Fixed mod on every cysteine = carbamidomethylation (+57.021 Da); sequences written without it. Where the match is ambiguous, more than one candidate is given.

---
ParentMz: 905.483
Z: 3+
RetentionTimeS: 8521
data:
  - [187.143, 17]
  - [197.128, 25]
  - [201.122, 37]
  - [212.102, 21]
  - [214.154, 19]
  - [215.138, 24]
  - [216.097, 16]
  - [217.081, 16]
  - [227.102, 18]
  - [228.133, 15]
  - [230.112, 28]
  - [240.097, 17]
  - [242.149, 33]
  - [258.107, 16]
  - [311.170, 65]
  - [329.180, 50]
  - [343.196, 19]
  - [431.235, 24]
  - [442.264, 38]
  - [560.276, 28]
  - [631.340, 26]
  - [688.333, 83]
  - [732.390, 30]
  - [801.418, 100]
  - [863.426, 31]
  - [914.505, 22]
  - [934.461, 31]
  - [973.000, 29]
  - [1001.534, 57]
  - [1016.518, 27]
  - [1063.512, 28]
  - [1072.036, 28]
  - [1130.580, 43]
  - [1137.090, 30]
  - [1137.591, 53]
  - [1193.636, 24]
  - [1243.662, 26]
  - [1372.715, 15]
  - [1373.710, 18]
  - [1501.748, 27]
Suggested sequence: VTQILQSPAFKEELESLIQEQQR
Certainty: 0.99
PTMs: none; Chemical formula: C119H196N32O40; Bond coverage: 15 of 22; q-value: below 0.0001; Order not shown by the fragments: V1-T2, L5-Q6, P8-K11, Q21-R23
Identified fragments:
201.12,b2
212.10,int(TQ-H2O)
214.15,int(QI-CO)
216.10,int(QS)
217.08,int(ES)
230.11,int(TQ)
240.10,int(QE-H2O)
242.15,int(QI)
258.11,int(QE)
311.17,b3-H2O
329.18,b3
343.20,int(TQI)
431.24,y3
442.26,b4
560.28,y4
688.33,y5
801.42,y6
914.51,y7
973.00,y16 2+
1001.53,y8
1016.52,y17 2+
1072.04,y18-NH3 2+
1130.58,y9
1137.09,y19 2+
1137.59,y19 2+ iso1
1193.64,y20 2+
1243.66,y10
1372.72,y11
1373.71,y11 iso1
1501.75,y12

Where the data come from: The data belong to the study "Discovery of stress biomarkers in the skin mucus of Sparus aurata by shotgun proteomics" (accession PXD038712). Origin (species): Sparus aurata. The sample: material: skin mucus; treatment: hypoxia. The digesting enzyme was trypsin. The instrument in this experiment was Q Exactive.